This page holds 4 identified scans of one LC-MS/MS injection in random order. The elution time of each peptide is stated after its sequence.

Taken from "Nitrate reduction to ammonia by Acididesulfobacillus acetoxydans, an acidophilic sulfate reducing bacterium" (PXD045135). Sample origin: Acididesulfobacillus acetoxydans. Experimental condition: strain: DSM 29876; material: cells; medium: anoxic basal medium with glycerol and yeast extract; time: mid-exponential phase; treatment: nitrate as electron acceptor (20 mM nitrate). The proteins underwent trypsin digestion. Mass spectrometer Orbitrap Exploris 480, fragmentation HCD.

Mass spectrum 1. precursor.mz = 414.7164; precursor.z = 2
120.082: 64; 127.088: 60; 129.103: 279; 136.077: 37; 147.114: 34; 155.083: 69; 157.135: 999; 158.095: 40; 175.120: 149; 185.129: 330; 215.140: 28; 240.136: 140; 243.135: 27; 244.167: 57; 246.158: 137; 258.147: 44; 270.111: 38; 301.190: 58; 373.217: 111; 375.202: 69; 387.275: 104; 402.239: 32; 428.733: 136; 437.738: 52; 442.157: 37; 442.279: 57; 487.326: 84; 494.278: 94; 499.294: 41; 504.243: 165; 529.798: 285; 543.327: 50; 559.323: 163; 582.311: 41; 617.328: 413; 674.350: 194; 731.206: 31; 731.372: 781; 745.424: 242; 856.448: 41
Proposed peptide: PGDGDLVR [almost certain, 98%]
Peak assignments:
120.082: 64 (n/a); 127.088: 60 (a2); 129.103: 279 (n/a); 136.077: 37 (n/a); 147.114: 34 (n/a); 155.083: 69 (b2); 157.135: 999 (n/a); 158.095: 40 (y1-NH3); 175.120: 149 (y1); 185.129: 330 (n/a); 215.140: 28 (n/a); 240.136: 140 (n/a); 243.135: 27 (n/a); 244.167: 57 (n/a); 246.158: 137 (n/a); 258.147: 44 (n/a); 270.111: 38 (b3); 301.190: 58 (n/a); 373.217: 111 (n/a); 375.202: 69 (n/a); 387.275: 104 (y3); 402.239: 32 (n/a); 428.733: 136 (n/a); 437.738: 52 (n/a); 442.157: 37 (b5); 442.279: 57 (n/a); 487.326: 84 (n/a); 494.278: 94 (n/a); 499.294: 41 (n/a); 504.243: 165 (n/a); 529.798: 285 (n/a); 543.327: 50 (n/a); 559.323: 163 (y5); 582.311: 41 (n/a); 617.328: 413 (n/a); 674.350: 194 (y6); 731.206: 31 (n/a); 731.372: 781 (y7); 745.424: 242 (n/a); 856.448: 41 (n/a)
tR = 18.8 min

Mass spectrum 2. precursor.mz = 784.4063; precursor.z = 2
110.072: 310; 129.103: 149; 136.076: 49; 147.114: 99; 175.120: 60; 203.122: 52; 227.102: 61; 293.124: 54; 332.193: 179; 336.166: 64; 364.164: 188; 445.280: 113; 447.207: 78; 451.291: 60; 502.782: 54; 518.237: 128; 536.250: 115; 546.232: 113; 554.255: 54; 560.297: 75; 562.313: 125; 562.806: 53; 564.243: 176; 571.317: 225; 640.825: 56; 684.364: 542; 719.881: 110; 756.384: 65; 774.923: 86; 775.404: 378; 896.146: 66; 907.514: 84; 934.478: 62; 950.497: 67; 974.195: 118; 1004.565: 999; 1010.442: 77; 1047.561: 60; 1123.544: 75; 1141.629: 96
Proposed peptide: EAPEHPFMAIIGGAK [almost certain, 99%]
Peak assignments:
110.072: 310 (imm(H)); 129.103: 149 (y1-H2O); 136.076: 49 (n/a); 147.114: 99 (y1); 175.120: 60 (n/a); 203.122: 52 (n/a); 227.102: 61 (PE internal); 293.124: 54 (n/a); 332.193: 179 (y4); 336.166: 64 (n/a); 364.164: 188 (PEH internal); 445.280: 113 (y5); 447.207: 78 (PFMA internal); 451.291: 60 (n/a); 502.782: 54 (y10++); 518.237: 128 (n/a); 536.250: 115 (a5); 546.232: 113 (b5-H2O); 554.255: 54 (n/a); 560.297: 75 (PFMAI internal); 562.313: 125 (n/a); 562.806: 53 (y11-NH3++); 564.243: 176 (b5); 571.317: 225 (y11++); 640.825: 56 (n/a); 684.364: 542 (y13++); 719.881: 110 (y14++); 756.384: 65 (n/a); 774.923: 86 (n/a); 775.404: 378 (prec-H2O++); 896.146: 66 (n/a); 907.514: 84 (y9); 934.478: 62 (n/a); 950.497: 67 (n/a); 974.195: 118 (n/a); 1004.565: 999 (y10); 1010.442: 77 (b9); 1047.561: 60 (n/a); 1123.544: 75 (b10); 1141.629: 96 (y11)
tR = 29.2 min

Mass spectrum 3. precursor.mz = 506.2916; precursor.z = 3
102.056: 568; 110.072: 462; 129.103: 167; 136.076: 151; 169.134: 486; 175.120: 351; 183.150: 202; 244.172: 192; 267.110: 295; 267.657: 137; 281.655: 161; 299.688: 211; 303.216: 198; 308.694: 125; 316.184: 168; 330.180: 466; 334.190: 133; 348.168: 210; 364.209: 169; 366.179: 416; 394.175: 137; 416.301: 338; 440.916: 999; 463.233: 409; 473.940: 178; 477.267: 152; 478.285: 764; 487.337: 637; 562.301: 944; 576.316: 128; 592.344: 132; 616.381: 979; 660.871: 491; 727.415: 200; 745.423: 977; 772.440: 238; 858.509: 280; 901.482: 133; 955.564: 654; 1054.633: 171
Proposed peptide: PVHEVPLEEALKR [almost certain, 99%]
Peak assignments:
102.056: 568 (imm(E)); 110.072: 462 (imm(H)); 129.103: 167 (n/a); 136.076: 151 (n/a); 169.134: 486 (a2); 175.120: 351 (y1); 183.150: 202 (n/a); 244.172: 192 (y4++); 267.110: 295 (HE internal); 267.657: 137 (n/a); 281.655: 161 (b5++); 299.688: 211 (y5-H2O++); 303.216: 198 (y2); 308.694: 125 (y5++); 316.184: 168 (n/a); 330.180: 466 (b6++); 334.190: 133 (b3); 348.168: 210 (VHE-H2O internal); 364.209: 169 (y6-H2O++); 366.179: 416 (VHE internal); 394.175: 137 (n/a); 416.301: 338 (y3); 440.916: 999 (y11+++); 463.233: 409 (b4); 473.940: 178 (y12+++); 477.267: 152 (n/a); 478.285: 764 (y8++); 487.337: 637 (y4); 562.301: 944 (b5); 576.316: 128 (n/a); 592.344: 132 (y10++); 616.381: 979 (y5); 660.871: 491 (y11++); 727.415: 200 (y6-H2O); 745.423: 977 (y6); 772.440: 238 (b7); 858.509: 280 (y7); 901.482: 133 (b8); 955.564: 654 (y8); 1054.633: 171 (y9)
tR = 23.3 min

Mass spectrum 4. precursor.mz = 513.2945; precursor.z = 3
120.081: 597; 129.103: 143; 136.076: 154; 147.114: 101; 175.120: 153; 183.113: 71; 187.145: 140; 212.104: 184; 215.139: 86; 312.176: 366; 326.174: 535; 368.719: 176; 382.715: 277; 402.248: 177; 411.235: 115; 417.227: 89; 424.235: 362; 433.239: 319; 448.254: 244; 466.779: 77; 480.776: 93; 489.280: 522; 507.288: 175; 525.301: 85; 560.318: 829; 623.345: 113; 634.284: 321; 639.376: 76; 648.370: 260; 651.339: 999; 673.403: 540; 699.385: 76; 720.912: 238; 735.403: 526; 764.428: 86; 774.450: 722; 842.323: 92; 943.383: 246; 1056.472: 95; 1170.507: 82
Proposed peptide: PYRPHITLASGGIR [almost certain, 99%]
Peak assignments:
120.081: 597 (n/a); 129.103: 143 (n/a); 136.076: 154 (imm(Y)); 147.114: 101 (n/a); 175.120: 153 (y1); 183.113: 71 (n/a); 187.145: 140 (IT-CO internal); 212.104: 184 (n/a); 215.139: 86 (IT internal); 312.176: 366 (n/a); 326.174: 535 (b5++); 368.719: 176 (n/a); 382.715: 277 (b6++); 402.248: 177 (y4); 411.235: 115 (n/a); 417.227: 89 (b3); 424.235: 362 (b7-H2O++); 433.239: 319 (b7++); 448.254: 244 (n/a); 466.779: 77 (n/a); 480.776: 93 (b8-H2O++); 489.280: 522 (y5); 507.288: 175 (prec-H2O+++); 525.301: 85 (b9++); 560.318: 829 (y6); 623.345: 113 (a5); 634.284: 321 (n/a); 639.376: 76 (y12++); 648.370: 260 (n/a); 651.339: 999 (b5); 673.403: 540 (y7); 699.385: 76 (n/a); 720.912: 238 (y13++); 735.403: 526 (n/a); 764.428: 86 (b6); 774.450: 722 (y8); 842.323: 92 (n/a); 943.383: 246 (n/a); 1056.472: 95 (n/a); 1170.507: 82 (n/a)
tR = 17.2 min